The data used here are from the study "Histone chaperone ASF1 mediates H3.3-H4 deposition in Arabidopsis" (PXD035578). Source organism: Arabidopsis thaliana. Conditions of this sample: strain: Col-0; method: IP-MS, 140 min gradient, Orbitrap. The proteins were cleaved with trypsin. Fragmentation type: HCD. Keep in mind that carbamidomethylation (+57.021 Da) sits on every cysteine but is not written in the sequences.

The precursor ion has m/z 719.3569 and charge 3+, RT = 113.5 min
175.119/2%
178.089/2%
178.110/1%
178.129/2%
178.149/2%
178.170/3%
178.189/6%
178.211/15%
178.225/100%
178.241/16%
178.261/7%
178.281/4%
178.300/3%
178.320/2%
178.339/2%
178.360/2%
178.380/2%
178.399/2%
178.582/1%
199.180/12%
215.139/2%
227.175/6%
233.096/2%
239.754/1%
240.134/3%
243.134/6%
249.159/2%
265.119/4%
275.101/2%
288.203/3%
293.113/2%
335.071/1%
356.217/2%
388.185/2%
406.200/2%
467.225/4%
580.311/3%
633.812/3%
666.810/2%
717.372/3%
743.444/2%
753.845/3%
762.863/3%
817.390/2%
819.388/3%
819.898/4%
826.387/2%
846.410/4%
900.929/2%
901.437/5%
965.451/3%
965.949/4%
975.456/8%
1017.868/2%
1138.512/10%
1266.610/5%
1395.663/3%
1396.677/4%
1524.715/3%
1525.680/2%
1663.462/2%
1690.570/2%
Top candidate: LLEYLEEKYEEHLYER
Confidence: 99%
Monoisotopic mass: 2155.0474 Da
Mass error: +0.7 ppm
Share of listed intensity explained: 29%
Bonds covered: 13 of 15
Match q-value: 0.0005
Taxon: Schistosoma japonicum
Observed mass: 2155.049 Da
Order not shown by the fragments: Y14-E15
Identified fragments: 175.119 (y1) | 467.225 (y3) | 580.311 (y4) | 717.372 (y5) | 846.410 (y6) | 975.456 (y7) | 1138.512 (y8) | 1266.610 (y9) | 633.812 (y9++) | 1395.663 (y10) | 1524.715 (y11) | 762.863 (y11++) | 819.388 (y12++) | 900.929 (y13++) | 965.451 (y14++) | 227.175 (b2) | 356.217 (b3) | 753.845 (y11-H2O++) | 199.180 (a2) | 388.185 (LEY-H2O internal) | 406.200 (LEY internal) | 965.949 (y14++ isotope) | 1396.677 (y10 isotope)